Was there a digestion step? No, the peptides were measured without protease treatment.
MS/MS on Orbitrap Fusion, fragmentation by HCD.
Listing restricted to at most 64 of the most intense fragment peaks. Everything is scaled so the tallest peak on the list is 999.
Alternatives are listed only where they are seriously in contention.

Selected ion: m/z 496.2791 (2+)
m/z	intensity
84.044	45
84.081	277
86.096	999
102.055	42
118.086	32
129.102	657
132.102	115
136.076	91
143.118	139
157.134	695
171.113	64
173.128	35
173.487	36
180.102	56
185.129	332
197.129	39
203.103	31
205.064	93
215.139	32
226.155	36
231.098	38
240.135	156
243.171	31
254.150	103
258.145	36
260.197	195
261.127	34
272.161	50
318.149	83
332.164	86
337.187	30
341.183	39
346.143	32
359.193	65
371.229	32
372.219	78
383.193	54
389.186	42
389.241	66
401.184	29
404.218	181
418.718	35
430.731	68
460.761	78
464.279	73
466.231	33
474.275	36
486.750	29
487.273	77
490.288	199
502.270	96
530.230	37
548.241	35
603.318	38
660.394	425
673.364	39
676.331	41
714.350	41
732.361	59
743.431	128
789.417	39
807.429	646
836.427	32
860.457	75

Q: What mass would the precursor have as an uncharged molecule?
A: Multiplying (m/z − 1.00728) by 2 gives a neutral mass of 990.544 Da.

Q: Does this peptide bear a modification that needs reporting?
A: Yes. What should be reported: oxidation on M3.

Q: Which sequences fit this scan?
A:
1) ALM[+15.9949]GLTEKL (0.99)

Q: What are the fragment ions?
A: 84.044 is imm. E-H2O; 84.081 is imm. K-NH3; 86.096 is imm. L/I; 102.055 is imm. E; 132.102 is y1; 143.118 is internal-GL-CO; 157.134 is a2; 171.113 is internal-GL; 185.129 is b2; 197.129 is internal-LT-H2O; 203.103 is internal-TE-CO; 205.064 is internal-M[+15.9949]G; 215.139 is internal-LT; 231.098 is internal-TE; 240.135 is internal-EK-H2O; 243.171 is y2-NH3; 254.150 is internal-GLT-H2O; 258.145 is internal-EK; 260.197 is y2; 261.127 is internal-LM[+15.9949]; 272.161 is internal-GLT; 318.149 is internal-LM[+15.9949]G; 332.164 is b3; 341.183 is internal-TEK-H2O; 359.193 is internal-TEK; 371.229 is y3-H2O; 372.219 is y7-CH4SO^2; 389.186 is b4; 389.241 is y3; 404.218 is y7^2; 430.731 is b8^2; 460.761 is y8^2; 464.279 is prec-CH4SO^2; 474.275 is a5; 487.273 is prec-H2O^2; 490.288 is y4; 502.270 is b5; 603.318 is b6; 660.394 is y6; 714.350 is b7-H2O; 732.361 is b7; 743.431 is y7-CH4SO; 789.417 is y7-H2O; 807.429 is y7; 860.457 is b8

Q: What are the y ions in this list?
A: y1, y2, y3, y4, y6, y7 and y8.

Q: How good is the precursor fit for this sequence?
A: Calc. m/z 496.2783, error +1.7 ppm.

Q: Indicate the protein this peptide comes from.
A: Plasma membrane ascorbate-dependent reductase CYBRD1 (CYBRD1, Q53TN4), residues 174 to 182.